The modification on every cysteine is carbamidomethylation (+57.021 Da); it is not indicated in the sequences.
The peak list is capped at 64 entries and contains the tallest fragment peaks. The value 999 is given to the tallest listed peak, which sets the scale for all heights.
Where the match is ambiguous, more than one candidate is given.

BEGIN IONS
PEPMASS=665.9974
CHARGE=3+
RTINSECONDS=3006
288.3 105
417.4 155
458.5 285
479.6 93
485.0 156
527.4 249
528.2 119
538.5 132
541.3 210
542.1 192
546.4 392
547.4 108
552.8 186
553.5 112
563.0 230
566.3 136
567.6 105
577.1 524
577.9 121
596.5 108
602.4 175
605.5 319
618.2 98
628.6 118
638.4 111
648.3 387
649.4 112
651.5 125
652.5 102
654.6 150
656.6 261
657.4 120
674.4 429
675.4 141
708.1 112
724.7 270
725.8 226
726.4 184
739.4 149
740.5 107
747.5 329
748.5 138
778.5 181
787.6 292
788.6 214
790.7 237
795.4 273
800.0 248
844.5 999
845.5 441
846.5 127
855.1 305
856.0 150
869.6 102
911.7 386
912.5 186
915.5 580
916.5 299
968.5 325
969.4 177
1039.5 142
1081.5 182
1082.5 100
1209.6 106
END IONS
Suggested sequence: IHDAIMGDDIAGLQEELR (prob. 99%)
Calculated monoisotopic mass: 1994.9731 Da
Backbone bonds with an ion: 9 of 17
Protein: Uncharacterized protein (CHLRE_10g447300v5, A8HZC5)
Residues: 140-157
Taxon: Chlamydomonas reinhardtii
Order not fixed by the main ion series: I1-D9
Peaks accounted for: 288.3 = y2+; 417.4 = y3+; 458.5 = y8++; 485.0 = b9++; 541.3 = b10++; 546.4 = y4+; 547.4 = y4+ isotope; 577.1 = b11++; 596.5 = b12-H2O++; 605.5 = b12++; 674.4 = y5+; 675.4 = y5+ isotope; 790.7 = b15++; 844.5 = y7+; 845.5 = y7+ isotope; 855.1 = b16++; 911.7 = b17++; 915.5 = y8+; 916.5 = y8+ isotope; 968.5 = b9+; 969.4 = b9+ isotope; 1081.5 = b10+; 1082.5 = b10+ isotope; 1209.6 = b12+

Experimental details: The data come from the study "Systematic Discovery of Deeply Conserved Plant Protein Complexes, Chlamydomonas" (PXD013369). This one is from Chlamydomonas reinhardtii. Experimental condition: run type: fraction series; material: whole cells; fraction: 50. Digestion protease: trypsin. Tandem mass spectra were obtained by CID. Fragment tolerance: 0.5 m/z.